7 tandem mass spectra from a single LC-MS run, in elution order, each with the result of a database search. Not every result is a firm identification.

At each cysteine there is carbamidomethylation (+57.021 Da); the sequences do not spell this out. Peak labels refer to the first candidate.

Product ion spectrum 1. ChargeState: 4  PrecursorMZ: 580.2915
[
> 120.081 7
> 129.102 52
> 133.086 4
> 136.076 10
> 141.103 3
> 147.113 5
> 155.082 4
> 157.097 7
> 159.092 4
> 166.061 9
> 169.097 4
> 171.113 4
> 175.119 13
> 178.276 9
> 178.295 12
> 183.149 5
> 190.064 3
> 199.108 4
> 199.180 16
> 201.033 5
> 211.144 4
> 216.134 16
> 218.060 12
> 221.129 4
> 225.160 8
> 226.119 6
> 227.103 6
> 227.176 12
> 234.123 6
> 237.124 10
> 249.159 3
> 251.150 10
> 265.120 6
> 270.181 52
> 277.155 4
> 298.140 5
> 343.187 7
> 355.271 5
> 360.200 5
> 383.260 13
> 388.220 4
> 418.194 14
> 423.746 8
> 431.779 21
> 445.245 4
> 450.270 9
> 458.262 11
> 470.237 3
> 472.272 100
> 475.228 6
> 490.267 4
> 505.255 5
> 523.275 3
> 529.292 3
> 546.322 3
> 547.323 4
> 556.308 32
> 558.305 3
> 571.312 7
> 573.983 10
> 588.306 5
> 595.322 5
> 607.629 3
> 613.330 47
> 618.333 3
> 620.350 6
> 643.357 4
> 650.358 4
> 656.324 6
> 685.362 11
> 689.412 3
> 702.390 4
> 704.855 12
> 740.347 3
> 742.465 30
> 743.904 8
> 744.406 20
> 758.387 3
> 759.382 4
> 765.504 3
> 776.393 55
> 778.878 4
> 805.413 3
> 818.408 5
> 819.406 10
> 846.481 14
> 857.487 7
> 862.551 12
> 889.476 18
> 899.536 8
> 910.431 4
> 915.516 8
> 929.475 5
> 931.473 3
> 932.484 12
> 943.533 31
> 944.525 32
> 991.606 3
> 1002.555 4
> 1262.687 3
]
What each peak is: no assignments
Peptide candidates: not identified

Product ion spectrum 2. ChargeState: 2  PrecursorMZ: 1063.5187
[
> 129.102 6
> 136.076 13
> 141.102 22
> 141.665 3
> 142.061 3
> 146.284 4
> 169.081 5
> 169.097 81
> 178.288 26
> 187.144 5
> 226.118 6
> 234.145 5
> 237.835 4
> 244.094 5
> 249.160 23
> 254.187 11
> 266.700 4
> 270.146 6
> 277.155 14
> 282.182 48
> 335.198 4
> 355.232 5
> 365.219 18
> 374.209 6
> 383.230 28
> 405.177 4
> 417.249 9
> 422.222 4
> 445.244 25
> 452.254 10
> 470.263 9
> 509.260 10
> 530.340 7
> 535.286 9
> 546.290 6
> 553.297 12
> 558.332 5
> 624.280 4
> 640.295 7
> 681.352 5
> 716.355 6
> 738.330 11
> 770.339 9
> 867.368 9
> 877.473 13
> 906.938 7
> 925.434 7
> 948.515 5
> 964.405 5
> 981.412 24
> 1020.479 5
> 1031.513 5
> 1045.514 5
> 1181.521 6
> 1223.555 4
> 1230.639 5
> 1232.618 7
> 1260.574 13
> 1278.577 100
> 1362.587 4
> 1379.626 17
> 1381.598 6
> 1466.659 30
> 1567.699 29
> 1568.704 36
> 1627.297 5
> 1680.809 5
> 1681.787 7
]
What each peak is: no assignments
Peptide candidates: unknown
Seems to contain ions of: YLPAITSTPTVNENDSSTSK [z=2] - y2 234.15, b2 277.16, b3 374.21, y4 422.22, b4 445.24, y5 509.26, b5 558.33, y6 624.28, y7 738.33, y8 867.37, y9 981.41, y11 1181.52, y12 1278.58, y13 1379.63, y14 1466.66, y15 1567.70

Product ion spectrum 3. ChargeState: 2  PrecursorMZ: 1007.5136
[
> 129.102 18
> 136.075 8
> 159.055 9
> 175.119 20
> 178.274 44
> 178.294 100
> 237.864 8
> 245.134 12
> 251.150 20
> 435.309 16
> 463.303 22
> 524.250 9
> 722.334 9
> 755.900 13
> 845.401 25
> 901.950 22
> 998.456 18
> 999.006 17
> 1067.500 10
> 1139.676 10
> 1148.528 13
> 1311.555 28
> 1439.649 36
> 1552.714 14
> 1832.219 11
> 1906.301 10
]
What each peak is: no assignments
Peptide candidates: not identified

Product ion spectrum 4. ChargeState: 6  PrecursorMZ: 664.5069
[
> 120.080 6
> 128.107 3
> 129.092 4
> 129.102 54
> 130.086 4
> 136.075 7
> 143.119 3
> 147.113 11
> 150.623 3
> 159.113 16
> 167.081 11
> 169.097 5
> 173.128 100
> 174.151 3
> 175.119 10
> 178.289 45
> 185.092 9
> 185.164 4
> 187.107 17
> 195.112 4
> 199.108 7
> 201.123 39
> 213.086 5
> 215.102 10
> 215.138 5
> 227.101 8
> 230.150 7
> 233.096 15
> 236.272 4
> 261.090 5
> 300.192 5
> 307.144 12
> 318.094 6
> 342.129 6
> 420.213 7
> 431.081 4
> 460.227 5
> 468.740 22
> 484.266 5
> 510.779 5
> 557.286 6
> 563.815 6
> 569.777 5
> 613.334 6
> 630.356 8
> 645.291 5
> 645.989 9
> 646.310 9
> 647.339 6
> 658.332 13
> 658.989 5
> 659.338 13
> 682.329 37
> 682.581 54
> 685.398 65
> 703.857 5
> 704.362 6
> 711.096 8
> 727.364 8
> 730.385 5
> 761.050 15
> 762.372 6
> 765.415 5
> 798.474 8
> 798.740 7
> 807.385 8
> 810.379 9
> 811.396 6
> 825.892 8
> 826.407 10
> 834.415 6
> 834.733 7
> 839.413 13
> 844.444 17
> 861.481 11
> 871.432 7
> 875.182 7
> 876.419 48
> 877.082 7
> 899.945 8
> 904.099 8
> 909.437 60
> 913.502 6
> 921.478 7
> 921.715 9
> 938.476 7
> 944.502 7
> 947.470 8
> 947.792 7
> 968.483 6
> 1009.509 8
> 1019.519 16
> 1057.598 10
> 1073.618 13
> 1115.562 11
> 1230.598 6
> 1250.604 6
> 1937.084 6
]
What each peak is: no assignments
Peptide candidates: unknown

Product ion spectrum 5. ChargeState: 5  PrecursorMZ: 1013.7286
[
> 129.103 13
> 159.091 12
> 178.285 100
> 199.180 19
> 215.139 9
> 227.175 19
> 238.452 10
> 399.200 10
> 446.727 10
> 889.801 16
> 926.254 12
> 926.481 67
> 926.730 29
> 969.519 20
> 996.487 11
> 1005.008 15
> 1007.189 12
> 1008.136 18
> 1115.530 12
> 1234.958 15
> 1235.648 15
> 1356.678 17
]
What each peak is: no assignments
Peptide candidates: unknown

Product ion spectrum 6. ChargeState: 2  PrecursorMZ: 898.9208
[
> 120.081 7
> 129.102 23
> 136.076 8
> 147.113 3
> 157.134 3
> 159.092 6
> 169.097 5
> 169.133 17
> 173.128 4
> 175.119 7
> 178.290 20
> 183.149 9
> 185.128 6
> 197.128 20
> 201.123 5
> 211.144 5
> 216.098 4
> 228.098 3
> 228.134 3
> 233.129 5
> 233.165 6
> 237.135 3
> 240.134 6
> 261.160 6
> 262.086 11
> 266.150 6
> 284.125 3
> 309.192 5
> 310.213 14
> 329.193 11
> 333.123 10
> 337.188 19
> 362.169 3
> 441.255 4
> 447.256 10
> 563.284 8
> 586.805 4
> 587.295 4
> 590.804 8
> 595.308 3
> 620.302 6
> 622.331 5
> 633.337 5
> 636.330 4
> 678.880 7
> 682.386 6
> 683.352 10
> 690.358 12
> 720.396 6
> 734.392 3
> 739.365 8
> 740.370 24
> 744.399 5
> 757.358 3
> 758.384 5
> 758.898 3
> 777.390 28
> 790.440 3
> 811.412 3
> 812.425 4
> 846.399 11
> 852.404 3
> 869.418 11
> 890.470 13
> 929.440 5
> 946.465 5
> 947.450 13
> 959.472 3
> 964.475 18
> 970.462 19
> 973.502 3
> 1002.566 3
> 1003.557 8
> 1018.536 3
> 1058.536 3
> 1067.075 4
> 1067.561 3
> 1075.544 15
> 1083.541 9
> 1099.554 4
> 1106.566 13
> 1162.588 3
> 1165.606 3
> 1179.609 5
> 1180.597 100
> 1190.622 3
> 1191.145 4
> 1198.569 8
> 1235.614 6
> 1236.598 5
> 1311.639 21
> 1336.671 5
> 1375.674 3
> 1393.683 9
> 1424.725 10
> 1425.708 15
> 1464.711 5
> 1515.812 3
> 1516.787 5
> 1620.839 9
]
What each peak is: no assignments
Peptide candidates: no peptide assigned

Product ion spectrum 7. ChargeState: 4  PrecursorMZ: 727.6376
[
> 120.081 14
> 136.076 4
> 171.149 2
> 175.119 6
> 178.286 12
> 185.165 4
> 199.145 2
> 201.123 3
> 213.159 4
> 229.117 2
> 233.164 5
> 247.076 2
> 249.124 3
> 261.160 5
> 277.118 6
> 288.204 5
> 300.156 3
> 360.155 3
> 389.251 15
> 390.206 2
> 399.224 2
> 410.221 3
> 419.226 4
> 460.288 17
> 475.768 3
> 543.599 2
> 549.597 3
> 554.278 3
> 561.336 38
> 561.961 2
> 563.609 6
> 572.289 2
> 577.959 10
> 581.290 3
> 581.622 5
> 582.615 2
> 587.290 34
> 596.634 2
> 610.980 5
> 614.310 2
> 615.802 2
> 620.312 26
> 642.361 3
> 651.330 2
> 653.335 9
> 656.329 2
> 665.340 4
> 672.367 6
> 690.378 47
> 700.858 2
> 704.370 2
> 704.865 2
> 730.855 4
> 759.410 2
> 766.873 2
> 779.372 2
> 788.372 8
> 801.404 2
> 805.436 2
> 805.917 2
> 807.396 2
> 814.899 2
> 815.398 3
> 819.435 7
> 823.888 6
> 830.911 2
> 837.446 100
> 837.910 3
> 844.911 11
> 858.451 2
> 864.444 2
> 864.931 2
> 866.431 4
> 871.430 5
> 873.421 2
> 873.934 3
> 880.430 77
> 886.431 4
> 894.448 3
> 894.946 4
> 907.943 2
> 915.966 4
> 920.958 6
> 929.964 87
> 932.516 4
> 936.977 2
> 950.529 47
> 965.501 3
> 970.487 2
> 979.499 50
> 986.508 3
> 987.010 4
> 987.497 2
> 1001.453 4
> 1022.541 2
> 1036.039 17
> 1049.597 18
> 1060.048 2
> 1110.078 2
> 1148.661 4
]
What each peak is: no assignments
Peptide candidates: no peptide assigned

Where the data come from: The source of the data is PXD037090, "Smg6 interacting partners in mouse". organism=Mus musculus. Sample conditions: material: chromatoid body from testis; genotype: control (Smg6 floxed, Ngn3-Cre negative); extract: DDX4 immunoprecipitation (chromatoid body isolation). Protein cleavage by trypsin. Spectra were recorded on LTQ Orbitrap Elite using HCD fragmentation.